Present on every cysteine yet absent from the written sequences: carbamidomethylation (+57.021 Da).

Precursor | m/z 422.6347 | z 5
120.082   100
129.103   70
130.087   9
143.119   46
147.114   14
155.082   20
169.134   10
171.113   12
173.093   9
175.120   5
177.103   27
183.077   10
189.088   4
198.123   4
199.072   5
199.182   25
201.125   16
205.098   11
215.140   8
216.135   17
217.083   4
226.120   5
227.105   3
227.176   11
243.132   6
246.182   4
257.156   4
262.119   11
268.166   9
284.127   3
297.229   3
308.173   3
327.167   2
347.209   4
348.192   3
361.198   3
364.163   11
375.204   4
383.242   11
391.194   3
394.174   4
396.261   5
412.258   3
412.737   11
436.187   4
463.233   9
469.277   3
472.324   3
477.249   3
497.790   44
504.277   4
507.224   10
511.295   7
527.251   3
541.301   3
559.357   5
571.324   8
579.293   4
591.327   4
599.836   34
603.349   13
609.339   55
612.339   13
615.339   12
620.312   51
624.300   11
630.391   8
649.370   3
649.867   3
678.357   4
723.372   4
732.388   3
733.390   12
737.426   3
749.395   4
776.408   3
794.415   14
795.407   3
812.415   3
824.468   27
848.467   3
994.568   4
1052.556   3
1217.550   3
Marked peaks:
ion	m/z
immonium F	120.08
y1-H2O	129.10
y1-NH3	130.09
internal VA-CO	143.12
y1	147.11
internal VA	171.11
a2	173.09
internal GF-CO	177.10
b2-H2O	183.08
internal TD-CO	189.09
internal SK-H2O	198.12
internal TD-H2O	199.07
internal IS	201.13
internal GF	205.10
internal SK	216.14
internal TD	217.08
internal PE	227.11
y2	246.18
internal GFG	262.12
internal PVA	268.17
b3-H2O	284.13
internal PEH	364.16
internal AVGF	375.20
y3	383.24
internal KPVA	396.26
y7(2+)	412.74
internal PEHV	463.23
y8(2+)	469.28
y9(2+)	497.79
b5-H2O	527.25
y10(2+)	571.32
y5-H2O	591.33
y11(2+)	599.84
y17(3+)	603.35
y5	609.34
b6-H2O	624.30
y12(2+)	649.37
y12(2+) iso1	649.87
b14-NH3(2+)	678.36
b7-H2O	723.37
y6	737.43
b8-H2O	794.42
b8	812.42
y7	824.47
y9	994.57
Peptide call: EATDKPVAVGFGISKPEHVK (prob. 99%)
Mods: none
Chemical formula: C95H153N25O29
Theoretical neutral mass: 2108.1266 Da
Mass error: +5.0 ppm
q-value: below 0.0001
Order not fixed by the main ion series: E1-T3, D4-A8, P16-E17

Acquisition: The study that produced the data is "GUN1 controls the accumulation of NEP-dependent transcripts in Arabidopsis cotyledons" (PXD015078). Material from Arabidopsis thaliana was analysed. Sample conditions: strain: Col-0; genotype: wild type; material: seedlings (cotyledons); treatment: lincomycin; time: 6 days after sowing; extract: soluble protein fraction. Protease: trypsin. Instrument: Q Exactive.